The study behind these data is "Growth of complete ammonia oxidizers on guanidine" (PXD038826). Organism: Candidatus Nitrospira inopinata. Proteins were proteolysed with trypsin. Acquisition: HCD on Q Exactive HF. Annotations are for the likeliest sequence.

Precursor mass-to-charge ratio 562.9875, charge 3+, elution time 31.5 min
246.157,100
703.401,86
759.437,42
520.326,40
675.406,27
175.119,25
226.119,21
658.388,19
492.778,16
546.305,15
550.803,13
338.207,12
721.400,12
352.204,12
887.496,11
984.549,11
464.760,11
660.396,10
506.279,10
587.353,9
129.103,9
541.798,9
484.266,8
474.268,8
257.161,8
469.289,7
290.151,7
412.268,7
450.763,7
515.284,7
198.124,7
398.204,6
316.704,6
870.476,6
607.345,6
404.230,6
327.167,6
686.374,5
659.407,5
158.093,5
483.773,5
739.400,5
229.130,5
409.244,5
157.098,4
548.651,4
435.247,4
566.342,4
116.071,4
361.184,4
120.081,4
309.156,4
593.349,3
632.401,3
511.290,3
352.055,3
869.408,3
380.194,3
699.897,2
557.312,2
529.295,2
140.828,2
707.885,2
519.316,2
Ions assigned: y2 (246.16); b6 (703.40); y7 (759.44); a6 (675.41); y1 (175.12); PQ internal (226.12); y6 (658.39); y9 2+ (492.78); b10 2+ (550.80); b13 2+ (721.40); b6 2+ (352.20); y8 (887.50); y9 (984.55); b8 2+ (464.76); b9-H2O 2+ (506.28); y5 (587.35); a1 (129.10); b10-H2O 2+ (541.80); y9-NH3 2+ (484.27); y4 (474.27); b4 (469.29); b3 (412.27); b9 2+ (515.28); b3-NH3 2+ (198.12); PQTA internal (398.20); y8-NH3 (870.48); b11 2+ (607.35); PQT internal (327.17); b6-NH3 (686.37); y1-NH3 (158.09); y9-H2O 2+ (483.77); y2-NH3 (229.13); b1 (157.10); y8-H2O 2+ (435.25); b5 (566.34); y3 (361.18); PQT-H2O internal (309.16); PQTAI internal (511.29); p-NH3 3+ (557.31); y13-NH3 2+ (707.89)
Call: [+43.0058]-IVRGPHPQTAILDAR
Chance of being right: 90%
PTMs: carbamylation on the N-terminus; Elemental formula: C73H123N25O21; Calculated monoisotopic mass: 1685.9325 Da; Explained intensity: 78%; Bonds covered: 13 of 14; Taxon: Candidatus Nitrospira; Neutral mass: 1685.941 Da